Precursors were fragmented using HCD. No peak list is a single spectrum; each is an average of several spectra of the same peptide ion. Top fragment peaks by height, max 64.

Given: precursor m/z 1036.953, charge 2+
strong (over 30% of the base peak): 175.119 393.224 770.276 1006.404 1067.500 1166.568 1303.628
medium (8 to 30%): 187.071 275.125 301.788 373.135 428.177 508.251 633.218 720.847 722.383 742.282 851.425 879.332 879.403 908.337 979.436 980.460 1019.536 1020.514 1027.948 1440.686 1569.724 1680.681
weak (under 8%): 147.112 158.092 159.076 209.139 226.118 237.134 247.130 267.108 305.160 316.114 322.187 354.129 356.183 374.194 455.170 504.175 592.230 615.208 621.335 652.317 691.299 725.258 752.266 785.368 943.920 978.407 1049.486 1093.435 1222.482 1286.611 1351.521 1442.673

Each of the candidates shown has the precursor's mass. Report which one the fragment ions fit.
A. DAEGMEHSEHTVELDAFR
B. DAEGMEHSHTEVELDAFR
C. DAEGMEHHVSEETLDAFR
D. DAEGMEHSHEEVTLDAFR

The answer is DAEGMEHHVSEETLDAFR, option C. The number of matched b and y ions is 21 for A, 21 for B, 30 for C and 23 for D.

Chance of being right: 99%
Peak annotations: 158.092: y(1)-NH3 | 159.076: a(2) | 175.119: y(1) | 187.071: b(2) | 209.139: internal-HV-CO | 237.134: internal-HV | 247.130: internal-HH-CO | 267.108: internal-EH | 275.125: internal-HH | 305.160: y(2)-NH3 | 316.114: b(3) | 322.187: y(2) | 373.135: b(4) | 374.194: internal-HHV | 393.224: y(3) | 455.170: internal-GMEH | 504.175: b(5) | 508.251: y(4) | 615.208: b(6)-H2O | 621.335: y(5) | 633.218: b(6) | 652.317: y(11)^2 | 720.847: y(12)^2 | 722.383: y(6) | 742.282: a(7) | 752.266: b(7)-H2O | 770.276: b(7) | 785.368: y(13)^2 | 851.425: y(7) | 879.403: y(15)^2 | 943.920: y(16)^2 | 978.407: a(9) | 979.436: y(17)^2 | 980.460: y(8) | 1006.404: b(9) | 1027.948: prec-H2O^2 | 1049.486: y(9)-H2O | 1067.500: y(9) | 1093.435: b(10) | 1166.568: y(10) | 1222.482: b(11) | 1286.611: y(11)-NH3 | 1303.628: y(11) | 1351.521: b(12) | 1440.686: y(12) | 1569.724: y(13) | 1680.681: b(15)